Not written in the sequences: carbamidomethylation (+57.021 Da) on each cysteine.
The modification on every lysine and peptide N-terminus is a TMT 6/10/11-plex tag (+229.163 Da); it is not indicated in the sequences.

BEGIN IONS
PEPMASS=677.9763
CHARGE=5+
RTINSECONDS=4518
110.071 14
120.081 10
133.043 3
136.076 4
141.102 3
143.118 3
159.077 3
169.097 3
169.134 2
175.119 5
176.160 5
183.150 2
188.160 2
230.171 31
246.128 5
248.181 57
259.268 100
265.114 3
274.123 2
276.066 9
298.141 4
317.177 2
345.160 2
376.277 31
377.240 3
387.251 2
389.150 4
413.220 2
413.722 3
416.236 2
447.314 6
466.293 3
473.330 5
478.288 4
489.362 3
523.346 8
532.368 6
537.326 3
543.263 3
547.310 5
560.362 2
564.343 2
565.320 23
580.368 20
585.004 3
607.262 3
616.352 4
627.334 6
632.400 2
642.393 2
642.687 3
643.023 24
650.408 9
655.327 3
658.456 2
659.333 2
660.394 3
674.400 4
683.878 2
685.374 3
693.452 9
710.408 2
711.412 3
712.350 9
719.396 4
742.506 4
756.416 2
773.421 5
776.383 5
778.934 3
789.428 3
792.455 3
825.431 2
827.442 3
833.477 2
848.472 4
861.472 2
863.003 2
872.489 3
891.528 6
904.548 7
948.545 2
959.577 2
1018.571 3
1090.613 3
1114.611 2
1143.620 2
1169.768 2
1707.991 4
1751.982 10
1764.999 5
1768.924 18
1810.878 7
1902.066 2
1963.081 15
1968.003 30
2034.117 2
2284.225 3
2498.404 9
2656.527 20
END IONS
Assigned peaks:
m/z 376.277: y1 +K
m/z 523.346: y2 +F
m/z 580.368: y3 +G
m/z 693.452: y4 +L
m/z 904.548: y6 +PN
m/z 1090.613: y8 +GE
m/z 1707.991: y11 +PYK
m/z 1764.999: y12 +G
m/z 1902.066: y13 +H
m/z 616.352: b4
m/z 776.383: b5 +C
m/z 473.330: a3
m/z 110.071: H immonium
m/z 120.081: F immonium
m/z 133.043: C(cam) immonium
m/z 136.076: Y immonium
m/z 230.171: cleaved tag
Best candidate: TGIDCLAPALGSVHGPYKGEPNLGFK
Est. probability: 0.90
Modified residues: only the fixed ones
Elemental formula: C145[13C]12H248N35[15N]3O42S
Error: -0.6 ppm
Matched intensity: 23%
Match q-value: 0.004
Protein match: Probable fructose-bisphosphate aldolase (fbaA, P13243)
Location: 168-193
Stretches of unproven order: T1-D4, L6-V13, P16-K18, G19-E20, P21-N22

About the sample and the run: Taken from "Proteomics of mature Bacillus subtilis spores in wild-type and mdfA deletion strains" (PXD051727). Organism: Bacillus subtilis PY79. Sample conditions: strain: PY79; material: mature spores; extract: high pH reversed-phase peptide fraction; fraction: 7. Proteins were proteolysed with trypsin. Mass spectrometer: Orbitrap Fusion.